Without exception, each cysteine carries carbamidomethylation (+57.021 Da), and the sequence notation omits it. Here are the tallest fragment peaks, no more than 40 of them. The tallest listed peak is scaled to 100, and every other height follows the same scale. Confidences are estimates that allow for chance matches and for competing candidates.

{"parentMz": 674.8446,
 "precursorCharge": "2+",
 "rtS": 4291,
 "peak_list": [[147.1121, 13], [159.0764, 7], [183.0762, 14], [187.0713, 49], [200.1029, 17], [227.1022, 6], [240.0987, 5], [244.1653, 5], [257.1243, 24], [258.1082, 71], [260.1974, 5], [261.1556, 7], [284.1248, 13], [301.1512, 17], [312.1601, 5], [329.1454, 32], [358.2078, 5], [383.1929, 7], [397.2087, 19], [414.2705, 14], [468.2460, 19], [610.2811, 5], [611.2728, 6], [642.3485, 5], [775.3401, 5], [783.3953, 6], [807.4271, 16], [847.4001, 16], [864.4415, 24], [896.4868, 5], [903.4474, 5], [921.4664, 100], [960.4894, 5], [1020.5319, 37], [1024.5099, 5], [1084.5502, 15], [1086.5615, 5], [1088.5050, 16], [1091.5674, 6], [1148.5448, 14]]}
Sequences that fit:
#1 GEAAVGGPEIASYK | fairly high, 90%
PTMs: none
Elemental formula: C59H93N15O21
Theoretical neutral mass: 1347.6670 Da
Error: +5.6 ppm
Explained intensity: 68%
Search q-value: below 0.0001
Matched peaks:
- y1, 147.1121
- a2, 159.0764
- b2, 187.0713
- PE internal, 227.1022
- b3-H2O, 240.0987
- b3, 258.1082
- GPE internal, 284.1248
- a4, 301.1512
- b4, 329.1454
- y3, 397.2087
- y4, 468.2460
- y7, 807.4271
- y8, 864.4415
- y9-H2O, 903.4474
- y9, 921.4664
- y10, 1020.5319
- y11, 1091.5674

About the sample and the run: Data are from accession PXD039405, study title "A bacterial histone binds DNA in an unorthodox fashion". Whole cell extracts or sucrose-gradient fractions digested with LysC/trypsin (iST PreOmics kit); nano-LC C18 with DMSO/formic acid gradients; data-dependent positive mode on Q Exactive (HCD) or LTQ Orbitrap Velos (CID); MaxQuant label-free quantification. Conditions of this sample: organism: Bdellovibrio bacteriovorus; material: cells; extract: whole cell extract; method: Q Exactive, HCD, 120 min gradient. Proteins were digested with trypsin. Frag. method: HCD.